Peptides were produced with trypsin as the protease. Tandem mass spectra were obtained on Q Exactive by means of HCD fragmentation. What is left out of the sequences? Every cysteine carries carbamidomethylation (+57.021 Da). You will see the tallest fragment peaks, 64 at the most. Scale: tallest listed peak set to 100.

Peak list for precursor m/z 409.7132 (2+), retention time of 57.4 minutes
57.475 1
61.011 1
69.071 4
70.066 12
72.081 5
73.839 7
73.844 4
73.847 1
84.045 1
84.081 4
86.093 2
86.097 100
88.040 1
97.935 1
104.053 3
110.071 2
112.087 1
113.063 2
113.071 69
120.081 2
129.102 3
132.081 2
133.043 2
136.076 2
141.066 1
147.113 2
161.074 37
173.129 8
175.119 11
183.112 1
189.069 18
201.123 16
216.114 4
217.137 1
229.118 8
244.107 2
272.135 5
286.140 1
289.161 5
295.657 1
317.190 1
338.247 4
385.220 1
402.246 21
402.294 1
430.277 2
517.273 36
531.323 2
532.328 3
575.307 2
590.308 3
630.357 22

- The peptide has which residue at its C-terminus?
  It is arginine (R).

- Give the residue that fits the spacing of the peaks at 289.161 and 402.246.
  The interval measures 113.085 and matches leucine or isoleucine (L/I), residue mass 113.084.

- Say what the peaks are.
  immonium L/I	86.097
immonium D	88.040
immonium M	104.053
immonium R-NH3	112.087
a2	161.074
y1	175.119
b2	189.069
int ID-CO	201.123
int ID	229.118
y2-NH3	272.135
y2	289.161
y3-NH3	385.220
y3	402.246
y4	517.273
y5	630.357

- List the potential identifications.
  GMIDINR
Assignment confidence: 95%

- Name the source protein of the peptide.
  Spectrin beta chain (NEMVEDRAFT_v1g165235, A7S1C0), residues 357 to 363.

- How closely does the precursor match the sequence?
  Since the calculated m/z is 409.7131, the error works out to +0.3 ppm.